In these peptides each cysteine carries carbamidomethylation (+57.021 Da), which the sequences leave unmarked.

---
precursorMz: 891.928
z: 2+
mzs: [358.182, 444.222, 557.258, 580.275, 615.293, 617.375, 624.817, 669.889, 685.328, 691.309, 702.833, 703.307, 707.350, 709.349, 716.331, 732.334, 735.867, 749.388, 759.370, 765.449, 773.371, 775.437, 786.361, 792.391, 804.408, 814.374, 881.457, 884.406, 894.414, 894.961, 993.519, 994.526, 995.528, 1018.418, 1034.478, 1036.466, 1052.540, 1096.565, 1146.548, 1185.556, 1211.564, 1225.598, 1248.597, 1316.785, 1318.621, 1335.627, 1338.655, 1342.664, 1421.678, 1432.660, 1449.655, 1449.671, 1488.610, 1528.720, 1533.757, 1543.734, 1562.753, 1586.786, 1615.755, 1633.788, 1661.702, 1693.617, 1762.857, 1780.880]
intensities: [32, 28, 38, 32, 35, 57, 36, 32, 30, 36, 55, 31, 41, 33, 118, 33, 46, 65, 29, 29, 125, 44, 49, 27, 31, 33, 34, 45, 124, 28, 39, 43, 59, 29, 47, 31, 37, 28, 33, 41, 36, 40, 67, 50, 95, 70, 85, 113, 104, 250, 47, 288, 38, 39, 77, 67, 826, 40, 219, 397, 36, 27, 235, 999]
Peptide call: GYPVYSHTEK(+86.04)SNIAM
ID confidence: high
Next best: none in contention
Mods: hydroxyisobutyrylation on K10 | Molecular formula: C79H119N19O26S | Intensity explained: 37% | Bond coverage: 7 of 14 | Neutral mass: 1781.841 Da | Termini: one end was not made by the enzyme | Order taken from the database: G1-Y5, S6-E9
What each peak is:
1562.753  b13
1633.788  b14
1449.671  b12
773.371  b13-17(2+)
716.331  b12-18(2+)
1421.678  a12
1335.627  b11
1248.597  b10
749.388  y6
786.361  b7-18
1185.556  y10-18
580.275  b5
685.328  PVYSHT internal

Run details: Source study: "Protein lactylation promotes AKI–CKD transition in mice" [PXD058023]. Sample from Mus musculus. The proteins underwent trypsin digestion. Instrument: timsTOF Pro. Multiply charged fragments may be listed at their singly charged m/z, since the data were charge-deconvoluted.